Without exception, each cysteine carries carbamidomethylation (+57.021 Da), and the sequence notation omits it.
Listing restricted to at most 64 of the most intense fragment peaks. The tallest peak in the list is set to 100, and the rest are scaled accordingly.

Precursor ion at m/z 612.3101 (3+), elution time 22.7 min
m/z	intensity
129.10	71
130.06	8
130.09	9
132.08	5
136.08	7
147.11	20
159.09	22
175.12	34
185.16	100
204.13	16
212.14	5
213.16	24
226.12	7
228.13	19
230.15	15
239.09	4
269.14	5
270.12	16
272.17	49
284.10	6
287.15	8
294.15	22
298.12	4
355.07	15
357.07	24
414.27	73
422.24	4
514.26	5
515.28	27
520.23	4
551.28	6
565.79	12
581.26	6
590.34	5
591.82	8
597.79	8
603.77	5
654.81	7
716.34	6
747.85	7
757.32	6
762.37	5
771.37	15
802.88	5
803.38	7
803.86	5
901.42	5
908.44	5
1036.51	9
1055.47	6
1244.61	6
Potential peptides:
* LVQWNGTGANKDEKM[Oxidation]K - confident, 99%
PTMs: oxidation on M15
Error: +2.3 ppm
Cleavages seen: 10 of 15
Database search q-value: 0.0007
Residues whose order the peaks leave open: L1-V2, G6-T7, G8-A9, N10-D12
What each peak is: y1 at 147.11; y2 at 294.15; y3 at 422.24; y4 at 551.28; y7 at 908.44; y9 at 1036.51; y11++ at 597.79; y12++ at 654.81; y13++ at 747.85; b2 at 213.16; y1-H2O at 129.10; y1-NH3 at 130.09; y2-CH4SO at 230.15; y11-CH4SO++ at 565.79; y12-CH4SO at 1244.61; y14-H2O++ at 802.88; y14-NH3++ at 803.38; b14-H2O++ at 762.37; a2 at 185.16; imm. W at 159.09

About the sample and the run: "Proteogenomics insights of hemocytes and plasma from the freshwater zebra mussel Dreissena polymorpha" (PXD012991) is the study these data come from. The sample originates from Dreissena polymorpha. Cleavage enzyme: trypsin. The experiment used Q Exactive as its mass spectrometer.